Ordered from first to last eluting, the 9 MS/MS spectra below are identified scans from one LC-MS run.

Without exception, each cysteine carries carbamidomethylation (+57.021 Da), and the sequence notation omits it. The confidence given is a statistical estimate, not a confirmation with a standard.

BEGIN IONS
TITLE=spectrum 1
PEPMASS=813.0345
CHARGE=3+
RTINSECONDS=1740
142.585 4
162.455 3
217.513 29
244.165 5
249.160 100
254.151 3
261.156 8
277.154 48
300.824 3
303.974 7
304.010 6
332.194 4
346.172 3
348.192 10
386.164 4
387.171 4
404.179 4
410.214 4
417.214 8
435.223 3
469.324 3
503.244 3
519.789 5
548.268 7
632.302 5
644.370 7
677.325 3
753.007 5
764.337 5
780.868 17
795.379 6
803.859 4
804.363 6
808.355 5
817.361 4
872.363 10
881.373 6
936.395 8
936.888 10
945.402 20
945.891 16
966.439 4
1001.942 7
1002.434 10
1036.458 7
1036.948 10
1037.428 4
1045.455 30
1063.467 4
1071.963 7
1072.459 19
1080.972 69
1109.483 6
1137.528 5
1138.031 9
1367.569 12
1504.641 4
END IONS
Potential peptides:
- YLASIEQQHGNSGSSNSESEANK (confidence 0.99)
Modifications: none; Elemental formula: C98H153N31O42; Intensity explained: 64%; Organism: Bos taurus; Order not shown by the fragments: I5-Q8, G10-S12, G13-N16, S17-E18, S19-E20, N22-K23
Peak labels:
261.156	y2
332.194	y3
548.268	y5
764.337	y7
1109.483	y11
1367.569	y14
1504.641	y15
1001.942	y19++
1045.455	y20++
1080.972	y21++
1137.528	y22++
277.154	b2
348.192	b3
435.223	b4
872.363	y17-NH3++
1036.458	y20-H2O++
1036.948	y20-NH3++
1071.963	y21-H2O++
1072.459	y21-NH3++
417.214	b4-H2O
249.160	a2
1002.434	y19++ 13C
1138.031	y22++ 13C

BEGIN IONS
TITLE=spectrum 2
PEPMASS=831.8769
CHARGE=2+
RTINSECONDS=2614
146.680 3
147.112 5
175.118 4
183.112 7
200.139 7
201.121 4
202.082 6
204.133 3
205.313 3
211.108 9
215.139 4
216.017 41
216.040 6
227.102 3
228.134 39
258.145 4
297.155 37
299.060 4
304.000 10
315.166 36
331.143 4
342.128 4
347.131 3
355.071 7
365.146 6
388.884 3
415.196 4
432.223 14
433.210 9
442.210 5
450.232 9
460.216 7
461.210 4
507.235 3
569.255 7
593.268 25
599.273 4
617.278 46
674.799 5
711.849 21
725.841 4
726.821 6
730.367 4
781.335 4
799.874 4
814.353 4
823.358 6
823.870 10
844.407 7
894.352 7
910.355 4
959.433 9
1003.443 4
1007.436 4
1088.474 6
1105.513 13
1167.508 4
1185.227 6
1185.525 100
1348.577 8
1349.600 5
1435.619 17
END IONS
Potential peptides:
- INSYPEDNLPDEEK (confidence 0.99)
Modifications: none; Elemental formula: C71H107N17O29; Intensity explained: 62%; Organism: Bos taurus; Order not shown by the fragments: I1-N2, P10-E13
Peak labels:
147.112	y1
617.278	y5
730.367	y6
844.407	y7
959.433	y8
1088.474	y9
1185.525	y10
593.268	y10++
1348.577	y11
674.799	y11++
1435.619	y12
228.134	b2
315.166	b3
258.145	y2-H2O
599.273	y5-H2O
1167.508	y10-H2O
211.108	b2-NH3
297.155	b3-H2O
460.216	b4-H2O
200.139	a2
823.358	parent-NH3++
202.082	internal NS
227.102	internal PE
342.128	internal PED
365.146	internal NSY
569.255	internal PEDNL

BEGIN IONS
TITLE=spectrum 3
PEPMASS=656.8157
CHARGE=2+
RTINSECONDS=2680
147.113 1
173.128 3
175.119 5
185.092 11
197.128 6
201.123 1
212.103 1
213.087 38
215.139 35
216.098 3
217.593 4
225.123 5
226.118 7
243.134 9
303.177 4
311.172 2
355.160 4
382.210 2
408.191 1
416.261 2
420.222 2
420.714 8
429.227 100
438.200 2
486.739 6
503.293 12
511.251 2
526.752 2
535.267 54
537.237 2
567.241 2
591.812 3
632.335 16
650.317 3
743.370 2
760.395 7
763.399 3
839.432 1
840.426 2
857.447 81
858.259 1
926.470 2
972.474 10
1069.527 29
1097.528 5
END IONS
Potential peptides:
- SQGNYLLECTK (confidence 0.90)
Modifications: only the fixed ones; Elemental formula: C55H89N15O20S; Intensity explained: 4%; Organism: Bos taurus; Order not shown by the fragments: S1-Q2, G3-N4, C9-T10
Peak labels:
147.113	y1
408.191	y3
537.237	y4
650.317	y5
763.399	y6
926.470	y7
1097.528	y9
216.098	b2
Another precursor seems to contribute: ELPDPQESIQR [z=2] - y1 175.119, b2 243.134, y2 303.177, y3 416.261, y4 503.293, y5 632.335, y6 760.395, y7 857.447, y8 972.474, y9 1069.527

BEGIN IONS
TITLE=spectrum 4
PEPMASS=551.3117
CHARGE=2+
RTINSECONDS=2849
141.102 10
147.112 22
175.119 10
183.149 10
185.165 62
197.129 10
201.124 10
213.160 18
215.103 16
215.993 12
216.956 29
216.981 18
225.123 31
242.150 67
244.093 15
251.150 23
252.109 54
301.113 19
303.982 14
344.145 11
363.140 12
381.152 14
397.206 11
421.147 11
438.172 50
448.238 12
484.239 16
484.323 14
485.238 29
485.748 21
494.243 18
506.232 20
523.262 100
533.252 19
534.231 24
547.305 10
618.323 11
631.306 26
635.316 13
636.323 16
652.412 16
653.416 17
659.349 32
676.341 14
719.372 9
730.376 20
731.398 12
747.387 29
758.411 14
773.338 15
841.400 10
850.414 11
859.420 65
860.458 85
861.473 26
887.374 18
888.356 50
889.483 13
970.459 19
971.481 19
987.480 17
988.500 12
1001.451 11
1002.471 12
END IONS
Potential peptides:
- IQLAEVTAEK (confidence 0.99)
Modifications: none; Elemental formula: C48H84N12O17; Intensity explained: 19%; Organism: Bos taurus; Order not shown by the fragments: I1-Q2, T7-E9
Peak labels:
147.112	y1
448.238	y4
547.305	y5
676.341	y6
747.387	y7
860.458	y8
242.150	b2
225.123	b2-NH3

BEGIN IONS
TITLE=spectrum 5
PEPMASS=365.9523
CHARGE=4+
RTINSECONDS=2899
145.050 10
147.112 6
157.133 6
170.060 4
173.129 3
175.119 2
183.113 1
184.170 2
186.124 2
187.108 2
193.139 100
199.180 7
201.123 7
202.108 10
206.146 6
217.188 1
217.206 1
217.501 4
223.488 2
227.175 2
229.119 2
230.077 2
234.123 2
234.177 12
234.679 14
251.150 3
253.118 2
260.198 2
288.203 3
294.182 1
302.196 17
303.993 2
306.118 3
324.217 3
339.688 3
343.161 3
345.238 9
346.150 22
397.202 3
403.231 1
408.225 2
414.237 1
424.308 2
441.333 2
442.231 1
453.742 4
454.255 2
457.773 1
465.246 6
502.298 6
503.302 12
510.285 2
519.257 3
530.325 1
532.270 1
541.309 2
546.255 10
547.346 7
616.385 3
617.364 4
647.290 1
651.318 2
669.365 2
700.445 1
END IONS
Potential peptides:
- LDNVLLDHSGHIK (confidence 0.90)
Modifications: none; Elemental formula: C64H105N19O20; Intensity explained: 10%; Organism: Bos taurus; Order not shown by the fragments: L1-D2, S9-H11
Peak labels:
147.112	y1
260.198	y2
541.309	y5
339.688	y6++
397.202	y7++
453.742	y8++
510.285	y9++
229.119	b2
343.161	b3
442.231	b4
201.123	a2
414.237	a4

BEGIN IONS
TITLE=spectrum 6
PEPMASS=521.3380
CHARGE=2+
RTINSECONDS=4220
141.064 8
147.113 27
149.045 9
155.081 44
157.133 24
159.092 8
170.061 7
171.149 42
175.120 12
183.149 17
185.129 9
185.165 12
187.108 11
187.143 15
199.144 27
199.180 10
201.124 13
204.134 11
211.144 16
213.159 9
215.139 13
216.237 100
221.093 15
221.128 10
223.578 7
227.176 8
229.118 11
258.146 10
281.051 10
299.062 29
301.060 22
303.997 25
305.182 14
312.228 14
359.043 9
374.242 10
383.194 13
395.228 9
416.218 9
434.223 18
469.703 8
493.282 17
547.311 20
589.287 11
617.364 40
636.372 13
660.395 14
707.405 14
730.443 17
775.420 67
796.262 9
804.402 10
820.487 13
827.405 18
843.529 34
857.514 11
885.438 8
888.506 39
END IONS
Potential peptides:
- VVLLGSVAVGK (confidence 0.99)
Modifications: none; Elemental formula: C48H88N12O13; Intensity explained: 23%; Order not shown by the fragments: G5-V7, A8-V9
Peak labels:
147.113	y1
204.134	y2
374.242	y4
617.364	y7
730.443	y8
843.529	y9
199.144	b2
312.228	b3
187.108	y2-NH3
171.149	a2
258.146	internal LGS

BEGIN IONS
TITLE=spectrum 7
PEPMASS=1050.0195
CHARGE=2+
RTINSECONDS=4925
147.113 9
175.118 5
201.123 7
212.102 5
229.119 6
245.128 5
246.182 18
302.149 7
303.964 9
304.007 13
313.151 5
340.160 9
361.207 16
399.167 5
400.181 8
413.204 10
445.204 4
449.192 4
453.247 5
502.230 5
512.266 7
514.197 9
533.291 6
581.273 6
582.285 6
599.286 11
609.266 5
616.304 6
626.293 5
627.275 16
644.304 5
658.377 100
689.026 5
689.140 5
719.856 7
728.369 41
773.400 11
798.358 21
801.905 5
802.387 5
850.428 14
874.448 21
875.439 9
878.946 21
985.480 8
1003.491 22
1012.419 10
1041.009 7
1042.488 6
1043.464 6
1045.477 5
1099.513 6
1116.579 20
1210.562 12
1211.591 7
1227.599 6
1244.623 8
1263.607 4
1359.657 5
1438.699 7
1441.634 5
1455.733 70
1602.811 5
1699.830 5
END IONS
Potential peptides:
- DLNGPFPNQLETDPSLDVK (confidence 0.99)
Modifications: none; Elemental formula: C92H143N23O33; Intensity explained: 72%; Organism: Bos taurus; Order not shown by the fragments: D1-L2, P7-N8, P14-L16
Peak labels:
147.113	y1
246.182	y2
361.207	y3
658.377	y6
773.400	y7
874.448	y8
1003.491	y9
1116.579	y10
1244.623	y11
1455.733	y13
728.369	y13++
1602.811	y14
801.905	y14++
1699.830	y15
850.428	y15++
878.946	y16++
229.119	b2
400.181	b4
644.304	b6
1441.634	b13
985.480	y9-H2O
1227.599	y11-NH3
1438.699	y13-NH3
719.856	y13-NH3++
626.293	b6-H2O
627.275	b6-NH3
201.123	a2
1041.009	parent-H2O++
212.102	internal PN
245.128	internal PF
302.149	internal GPF
340.160	internal PNQ
413.204	internal DPSL
453.247	internal PNQL
582.285	internal PNQLE

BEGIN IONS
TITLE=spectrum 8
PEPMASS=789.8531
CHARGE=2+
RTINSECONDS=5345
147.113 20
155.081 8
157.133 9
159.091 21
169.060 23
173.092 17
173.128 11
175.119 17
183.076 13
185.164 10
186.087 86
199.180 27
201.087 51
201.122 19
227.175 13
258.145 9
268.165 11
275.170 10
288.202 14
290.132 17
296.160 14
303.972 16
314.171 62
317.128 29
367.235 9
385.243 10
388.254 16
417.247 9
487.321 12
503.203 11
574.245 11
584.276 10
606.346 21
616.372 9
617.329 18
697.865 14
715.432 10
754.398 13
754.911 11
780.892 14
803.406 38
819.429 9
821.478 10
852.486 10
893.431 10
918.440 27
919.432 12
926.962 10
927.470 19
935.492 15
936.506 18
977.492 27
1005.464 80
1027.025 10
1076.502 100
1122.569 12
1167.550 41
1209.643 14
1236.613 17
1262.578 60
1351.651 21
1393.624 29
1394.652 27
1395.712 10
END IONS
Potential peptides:
- GQMWASDWAEELR (confidence 0.99)
Modifications: none; Elemental formula: C69H99N19O22S; Intensity explained: 42%; Organism: Bos taurus; Order not shown by the fragments: G1-Q2, A9-E10
Peak labels:
175.119	y1
288.202	y2
417.247	y3
617.329	y5
803.406	y6
918.440	y7
1005.464	y8
1076.502	y9
1262.578	y10
1393.624	y11
186.087	b2
317.128	b3
503.203	b4
574.245	b5
169.060	b2-NH3
159.091	W immonium
Another precursor seems to contribute: EAIVTSEELGQDLEHVEVLQK [z=3] - y1 147.113, b2 201.087, y2 275.170, b3 314.171, y3 388.254, y4 487.321, y6 715.432, y10 1209.643

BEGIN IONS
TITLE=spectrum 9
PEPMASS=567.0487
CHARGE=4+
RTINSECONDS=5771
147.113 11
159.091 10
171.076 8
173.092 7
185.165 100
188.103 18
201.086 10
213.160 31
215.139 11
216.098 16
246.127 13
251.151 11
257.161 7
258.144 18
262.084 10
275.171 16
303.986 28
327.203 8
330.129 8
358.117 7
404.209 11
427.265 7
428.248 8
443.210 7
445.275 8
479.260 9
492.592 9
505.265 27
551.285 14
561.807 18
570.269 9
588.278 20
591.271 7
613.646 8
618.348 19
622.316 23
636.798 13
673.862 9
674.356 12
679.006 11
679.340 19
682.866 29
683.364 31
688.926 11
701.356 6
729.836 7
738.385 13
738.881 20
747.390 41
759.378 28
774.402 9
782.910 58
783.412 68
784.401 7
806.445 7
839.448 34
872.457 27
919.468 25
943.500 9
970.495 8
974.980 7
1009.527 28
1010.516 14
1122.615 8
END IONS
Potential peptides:
- LVNTCLAEELLHIHAFEQK (confidence 0.99)
Modifications: only the fixed ones; Elemental formula: C101H161N27O30S; Intensity explained: 79%; Organism: Bos taurus; Order not shown by the fragments: L1-V2
Peak labels:
147.113	y1
275.171	y2
404.209	y3
551.285	y4
622.316	y5
759.378	y6
872.457	y7
1009.527	y8
505.265	y8++
1122.615	y9
561.807	y9++
618.348	y10++
682.866	y11++
747.390	y12++
782.910	y13++
839.448	y14++
919.468	y15++
213.160	b2
327.203	b3
428.248	b4
588.278	b5
701.356	b6
257.161	y2-H2O
258.144	y2-NH3
673.862	y11-H2O++
674.356	y11-NH3++
738.385	y12-H2O++
738.881	y12-NH3++
774.402	y13-NH3++
570.269	b5-H2O
683.364	b6-H2O
185.165	a2
173.092	internal AE-CO
188.103	internal NT-CO
201.086	internal AE
216.098	internal NT
251.151	internal LH
262.084	internal TC
330.129	internal AEE
443.210	internal LAEE
783.412	y13++ 13C

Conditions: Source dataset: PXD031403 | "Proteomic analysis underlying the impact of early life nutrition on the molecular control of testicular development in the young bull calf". The sample derives from Bos taurus. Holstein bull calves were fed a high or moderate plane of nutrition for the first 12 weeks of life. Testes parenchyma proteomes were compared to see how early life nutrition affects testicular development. Sample conditions: material: testes parenchyma. Proteolytic enzyme: trypsin. Acquisition: HCD on Q Exactive.